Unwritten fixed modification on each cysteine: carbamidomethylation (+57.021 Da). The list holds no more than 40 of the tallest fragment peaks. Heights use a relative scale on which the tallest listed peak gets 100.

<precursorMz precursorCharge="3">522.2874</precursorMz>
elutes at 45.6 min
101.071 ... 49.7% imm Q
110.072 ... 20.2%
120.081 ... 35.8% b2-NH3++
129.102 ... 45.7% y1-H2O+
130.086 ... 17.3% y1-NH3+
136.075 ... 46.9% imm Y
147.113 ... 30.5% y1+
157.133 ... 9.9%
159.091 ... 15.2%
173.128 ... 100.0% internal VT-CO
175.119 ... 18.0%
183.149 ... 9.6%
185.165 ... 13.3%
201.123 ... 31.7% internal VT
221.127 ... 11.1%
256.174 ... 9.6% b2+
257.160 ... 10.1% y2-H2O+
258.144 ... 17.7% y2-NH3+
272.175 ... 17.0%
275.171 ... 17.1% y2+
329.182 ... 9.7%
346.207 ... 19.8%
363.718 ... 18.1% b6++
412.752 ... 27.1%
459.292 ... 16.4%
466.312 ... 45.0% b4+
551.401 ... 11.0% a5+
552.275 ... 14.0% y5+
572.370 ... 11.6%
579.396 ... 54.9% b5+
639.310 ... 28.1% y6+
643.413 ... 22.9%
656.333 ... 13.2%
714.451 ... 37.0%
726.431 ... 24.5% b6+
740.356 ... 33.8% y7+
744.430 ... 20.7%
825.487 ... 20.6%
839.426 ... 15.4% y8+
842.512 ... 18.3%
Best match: RVPILM(ox)VTSGGYQK [firm, 99%]
Calculated mass: 1563.8443 Da
Protein match: Histone deacetylase 11 (HDAC11, Q96DB2)
Position in protein: 293-306
Order taken from the database: R1-V2, P3-I4, G10-Y12

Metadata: Taxon: Homo sapiens. The sample: material: ejaculated spermatozoa. enzyme=trypsin. The spectra were recorded with HCD fragmentation.